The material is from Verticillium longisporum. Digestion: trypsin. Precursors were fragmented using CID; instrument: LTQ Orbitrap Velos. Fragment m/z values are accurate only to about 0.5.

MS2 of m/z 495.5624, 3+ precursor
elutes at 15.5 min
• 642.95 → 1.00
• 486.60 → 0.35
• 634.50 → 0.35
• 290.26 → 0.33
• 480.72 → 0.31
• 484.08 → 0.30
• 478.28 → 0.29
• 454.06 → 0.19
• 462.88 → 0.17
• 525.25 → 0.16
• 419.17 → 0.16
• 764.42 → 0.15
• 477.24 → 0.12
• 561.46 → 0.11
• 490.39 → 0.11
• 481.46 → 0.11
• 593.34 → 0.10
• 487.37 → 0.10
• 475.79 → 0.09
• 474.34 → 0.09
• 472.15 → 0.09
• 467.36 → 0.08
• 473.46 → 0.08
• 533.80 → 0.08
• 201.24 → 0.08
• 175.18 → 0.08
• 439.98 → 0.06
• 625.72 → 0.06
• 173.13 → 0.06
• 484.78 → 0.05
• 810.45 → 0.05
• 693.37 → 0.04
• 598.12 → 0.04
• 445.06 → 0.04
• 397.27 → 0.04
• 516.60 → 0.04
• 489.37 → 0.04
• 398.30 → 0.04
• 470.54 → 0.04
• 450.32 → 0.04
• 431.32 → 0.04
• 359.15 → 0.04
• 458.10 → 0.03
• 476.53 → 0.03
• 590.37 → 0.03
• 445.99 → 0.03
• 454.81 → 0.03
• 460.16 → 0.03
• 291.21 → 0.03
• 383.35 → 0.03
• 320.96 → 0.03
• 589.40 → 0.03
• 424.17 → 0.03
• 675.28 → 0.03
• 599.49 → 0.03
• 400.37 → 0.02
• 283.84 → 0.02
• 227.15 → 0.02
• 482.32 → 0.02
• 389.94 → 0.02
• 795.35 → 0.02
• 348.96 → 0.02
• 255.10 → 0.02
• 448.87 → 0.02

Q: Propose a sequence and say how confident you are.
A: SLVGHSDNNAAEDR, very high, 99%

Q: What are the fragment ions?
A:
175.18 y1+
201.24 b2+
290.26 y2+
348.96 b7++
419.17 y3+
454.06 b9-H2O++
462.88 b9++
490.39 y4+
561.46 y5+
593.34 y11++
642.95 y12++
675.28 y6+
810.45 b8+